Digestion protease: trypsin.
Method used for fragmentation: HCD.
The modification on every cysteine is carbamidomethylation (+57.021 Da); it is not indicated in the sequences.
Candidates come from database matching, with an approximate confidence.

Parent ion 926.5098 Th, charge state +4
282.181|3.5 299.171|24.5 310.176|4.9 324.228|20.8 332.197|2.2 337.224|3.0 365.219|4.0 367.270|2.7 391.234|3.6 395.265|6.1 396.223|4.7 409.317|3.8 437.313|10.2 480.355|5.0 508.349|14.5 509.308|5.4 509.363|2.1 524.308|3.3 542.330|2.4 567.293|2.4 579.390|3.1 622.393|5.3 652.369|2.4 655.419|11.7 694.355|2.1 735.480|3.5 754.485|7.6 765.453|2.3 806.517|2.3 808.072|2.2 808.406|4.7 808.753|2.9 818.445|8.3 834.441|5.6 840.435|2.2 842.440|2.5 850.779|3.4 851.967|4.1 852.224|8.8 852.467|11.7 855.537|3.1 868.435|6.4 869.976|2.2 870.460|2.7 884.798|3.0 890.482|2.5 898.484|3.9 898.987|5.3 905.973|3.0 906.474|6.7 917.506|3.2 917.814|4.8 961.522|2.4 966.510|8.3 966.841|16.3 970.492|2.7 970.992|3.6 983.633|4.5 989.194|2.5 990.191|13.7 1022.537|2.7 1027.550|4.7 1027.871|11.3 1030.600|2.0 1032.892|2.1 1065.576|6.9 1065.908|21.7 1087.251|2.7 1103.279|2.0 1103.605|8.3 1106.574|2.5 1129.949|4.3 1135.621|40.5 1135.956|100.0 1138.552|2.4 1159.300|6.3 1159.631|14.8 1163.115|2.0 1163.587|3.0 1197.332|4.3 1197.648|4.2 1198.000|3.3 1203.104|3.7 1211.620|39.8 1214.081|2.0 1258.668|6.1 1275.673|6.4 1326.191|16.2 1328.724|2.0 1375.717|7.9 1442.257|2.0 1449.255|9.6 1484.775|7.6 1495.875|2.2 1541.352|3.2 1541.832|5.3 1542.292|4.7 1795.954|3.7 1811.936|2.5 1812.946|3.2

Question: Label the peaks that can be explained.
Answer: 310.18 [y2 +YK]; 524.31 [y4 +TL]; 652.37 [y5 +Q]; 765.45 [y6 +L]; 905.97 [y15 2+]; 970.49 [y16 2+ +E]; 1211.62 [y21 2+]; 808.07 [y21 3+]; 1275.67 [y22 2+ +K]; 850.78 [y22 3+]; 1326.19 [y23 2+ +T]; 1375.72 [y24 2+ +V]; 1449.26 [y25 2+ +F]; 966.51 [y25 3+]; 1484.78 [y26 2+ +A]; 990.19 [y26 3+]; 1027.87 [y27 3+ +L]; 1065.58 [y28 3+ +L]; 1103.28 [y29 3+ +L]; 1135.62 [y30 3+ +P]; 851.97 [y30 4+]; 1159.30 [y31 3+ +A]; 299.17 [b3 +[Carbamyl]-ALA]; 396.22 [b4 +P]; 509.31 [b5 +L]; 622.39 [b6 +L]; 735.48 [b7 +L]; 806.52 [b8 +A]; 1203.10 [y21-NH3 2+]; 282.18 [int. LAP]; 324.23 [int. PLL]; 332.20 [int. LAF]; 395.27 [int. LAPL]; 437.31 [int. PLLL]; 508.35 [int. PLLLA]; 655.42 [int. PLLLAF]; 808.41 [y21 3+ M+1]; 852.22 [y30 4+ M+1]; 966.84 [y25 3+ M+1]; 970.99 [y16 2+ M+1]; 1065.91 [y28 3+ M+1]; 1135.96 [y30 3+ M+1]; 1159.63 [y31 3+ M+1]

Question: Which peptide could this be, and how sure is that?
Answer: [Carbamyl]-ALAPLLLAFVTKPNSALESCSFARHSLLQTLYK (99%)